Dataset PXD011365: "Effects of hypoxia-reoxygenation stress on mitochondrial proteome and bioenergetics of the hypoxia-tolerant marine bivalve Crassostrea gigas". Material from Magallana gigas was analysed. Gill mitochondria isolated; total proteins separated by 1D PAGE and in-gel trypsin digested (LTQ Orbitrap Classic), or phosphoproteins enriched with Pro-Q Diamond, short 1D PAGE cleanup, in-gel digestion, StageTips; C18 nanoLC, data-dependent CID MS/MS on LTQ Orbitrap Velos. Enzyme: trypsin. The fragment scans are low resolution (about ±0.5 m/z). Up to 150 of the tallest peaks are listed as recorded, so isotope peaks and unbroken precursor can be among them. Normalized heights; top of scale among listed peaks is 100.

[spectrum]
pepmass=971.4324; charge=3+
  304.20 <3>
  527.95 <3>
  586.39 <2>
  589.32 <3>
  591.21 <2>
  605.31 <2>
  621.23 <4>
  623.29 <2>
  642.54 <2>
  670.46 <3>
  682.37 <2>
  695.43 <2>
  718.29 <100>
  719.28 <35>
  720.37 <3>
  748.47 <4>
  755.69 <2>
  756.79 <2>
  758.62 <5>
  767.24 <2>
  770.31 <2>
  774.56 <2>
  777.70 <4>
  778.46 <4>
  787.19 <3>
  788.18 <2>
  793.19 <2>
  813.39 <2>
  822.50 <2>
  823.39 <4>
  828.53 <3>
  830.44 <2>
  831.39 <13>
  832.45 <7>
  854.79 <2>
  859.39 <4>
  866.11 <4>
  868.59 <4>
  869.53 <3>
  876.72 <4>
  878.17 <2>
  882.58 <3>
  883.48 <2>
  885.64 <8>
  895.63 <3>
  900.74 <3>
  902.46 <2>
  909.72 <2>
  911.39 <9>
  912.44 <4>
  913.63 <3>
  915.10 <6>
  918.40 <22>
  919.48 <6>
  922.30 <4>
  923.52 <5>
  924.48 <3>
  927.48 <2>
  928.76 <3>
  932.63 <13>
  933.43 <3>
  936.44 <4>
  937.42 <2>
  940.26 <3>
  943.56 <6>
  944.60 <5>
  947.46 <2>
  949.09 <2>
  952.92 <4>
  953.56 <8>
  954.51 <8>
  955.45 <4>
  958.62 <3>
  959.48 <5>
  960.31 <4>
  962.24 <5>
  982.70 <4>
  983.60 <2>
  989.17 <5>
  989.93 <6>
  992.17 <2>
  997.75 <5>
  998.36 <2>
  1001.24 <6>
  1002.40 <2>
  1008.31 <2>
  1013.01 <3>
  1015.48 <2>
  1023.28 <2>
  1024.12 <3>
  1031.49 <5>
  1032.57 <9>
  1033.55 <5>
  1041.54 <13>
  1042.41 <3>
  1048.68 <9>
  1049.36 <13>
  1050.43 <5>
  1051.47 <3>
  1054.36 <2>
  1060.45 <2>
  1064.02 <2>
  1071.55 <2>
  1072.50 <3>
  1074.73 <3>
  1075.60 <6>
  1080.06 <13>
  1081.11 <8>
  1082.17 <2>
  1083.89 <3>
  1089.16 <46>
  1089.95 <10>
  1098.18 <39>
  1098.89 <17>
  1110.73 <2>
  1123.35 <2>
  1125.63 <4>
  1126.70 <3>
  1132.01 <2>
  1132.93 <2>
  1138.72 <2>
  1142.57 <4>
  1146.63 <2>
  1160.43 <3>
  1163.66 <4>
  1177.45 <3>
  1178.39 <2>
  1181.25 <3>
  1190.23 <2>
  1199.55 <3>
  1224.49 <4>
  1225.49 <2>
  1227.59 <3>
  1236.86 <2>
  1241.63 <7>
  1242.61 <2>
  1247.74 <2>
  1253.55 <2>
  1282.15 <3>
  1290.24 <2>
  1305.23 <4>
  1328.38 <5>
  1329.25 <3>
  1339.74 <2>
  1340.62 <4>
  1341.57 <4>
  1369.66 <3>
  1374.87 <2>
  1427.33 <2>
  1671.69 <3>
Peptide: QDSVDREIQAVDSEYQMSLPSDDER [99%]
Modifications: none
Elemental formula: C118H186N34O50S
Theoretical neutral mass: 2911.2778 Da
Explained intensity: 45%
Backbone bonds with an ion: 12 of 24
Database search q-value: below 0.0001
Labelled peaks:
718.29 → y6
1089.16 → b19-H2O++
1098.18 → b19++
719.28 → y6 isotope
918.40 → y8
1049.36 → y9
932.63 → b16++
831.39 → y7
1041.54 → b18++
1032.57 → b18-H2O++
832.45 → y7 isotope
1241.63 → b11
919.48 → y8 isotope
1031.49 → y9-H2O
1050.43 → y9 isotope
621.23 → y5
1142.57 → b10
1340.62 → y11
1177.45 → y10
304.20 → y2
1671.69 → y14
1178.39 → y10 isotope
1071.55 → b9
1242.61 → b11 isotope
830.44 → b7